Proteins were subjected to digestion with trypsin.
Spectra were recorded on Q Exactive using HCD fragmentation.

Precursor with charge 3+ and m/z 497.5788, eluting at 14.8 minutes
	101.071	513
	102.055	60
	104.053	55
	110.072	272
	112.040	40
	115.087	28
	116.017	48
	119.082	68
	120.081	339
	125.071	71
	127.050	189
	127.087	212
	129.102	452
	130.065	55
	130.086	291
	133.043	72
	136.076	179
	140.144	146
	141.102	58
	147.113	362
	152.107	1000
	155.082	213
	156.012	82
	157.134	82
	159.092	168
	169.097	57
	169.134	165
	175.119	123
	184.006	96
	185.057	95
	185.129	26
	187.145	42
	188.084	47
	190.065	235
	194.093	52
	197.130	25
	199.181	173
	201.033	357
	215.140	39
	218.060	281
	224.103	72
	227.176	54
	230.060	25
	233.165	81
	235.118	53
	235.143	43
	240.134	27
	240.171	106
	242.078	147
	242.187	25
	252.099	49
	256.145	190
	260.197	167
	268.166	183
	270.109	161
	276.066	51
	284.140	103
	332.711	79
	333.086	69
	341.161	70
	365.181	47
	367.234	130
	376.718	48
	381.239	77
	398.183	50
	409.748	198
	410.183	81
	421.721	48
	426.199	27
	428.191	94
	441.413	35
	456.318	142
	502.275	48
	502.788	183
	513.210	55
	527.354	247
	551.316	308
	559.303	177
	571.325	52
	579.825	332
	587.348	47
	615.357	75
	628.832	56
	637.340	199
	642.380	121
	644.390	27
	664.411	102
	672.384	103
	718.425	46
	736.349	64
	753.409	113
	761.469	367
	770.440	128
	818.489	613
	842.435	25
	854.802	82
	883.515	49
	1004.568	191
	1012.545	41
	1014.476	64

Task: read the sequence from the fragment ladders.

The precursor at m/z 497.5788, charge 3+, has a neutral mass of 1489.715 Da.

For the y series, read from the C-terminus and start from water plus a proton (19.018):
y1 147.113: +128.095 = K
y2 260.197: +113.084 = L/I
y? 456.318: +196.121 = perhaps P + V (order unknown)
y? 527.354: +71.036 = A
y? 664.411: +137.057 = H
y? 761.469: +97.058 = P
y? 818.489: +57.020 = G
y? 1004.568: +186.079 = W
Delta mass, final y ion to intact peptide (MH+): 486.15 = unidentified residues

b ladder, read from the N-terminal end, beginning with a proton (1.007):
b2 218.060: +217.053 = perhaps C(+57.02) + G (order unknown)
b3 333.086: +115.026 = D

Joining the ladders at b 333.086 and y 1004.568: 154.08 = perhaps G + P (order unknown)

Result: <gap 217.053>D<gap 154.08>WGPHA<gap 196.121>LK, incomplete where a mass is shown. L stands for leucine or isoleucine, which have the same mass.

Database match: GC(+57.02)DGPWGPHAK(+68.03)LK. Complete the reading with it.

Gap 217.053 -> GC(+57.02) (217.052)
Gap 154.08 -> GP (154.074)
Gap 196.121 -> K(+68.03) (196.121)
Its calculated mass is 1489.714 Da, and the precursor gives 1489.715.

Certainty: 0.99
Peak assignments: 147.113 -> y1 +K; 260.197 -> y2 +L; 456.318 -> y3 +K(+68.03); 527.354 -> y4 +A; 664.411 -> y5 +H; 332.711 -> y5++; 761.469 -> y6 +P; 381.239 -> y6++; 818.489 -> y7 +G; 409.748 -> y7++; 1004.568 -> y8 +W; 502.788 -> y8++; 551.316 -> y9++ +P; 579.825 -> y10++ +G; 637.340 -> y11++ +D; 218.060 -> b2 +GC(+57.02); 333.086 -> b3 +D; 129.102 -> y1-H2O; 130.086 -> y1-NH3; 242.187 -> y2-H2O; 628.832 -> y11-NH3++; 190.065 -> a2; 270.109 -> internal DGP; 341.161 -> internal GPW; 398.183 -> internal GPWG; 502.275 -> internal PHAK(+68.03); 110.072 -> H immonium; 133.043 -> C(cam) immonium; 159.092 -> W immonium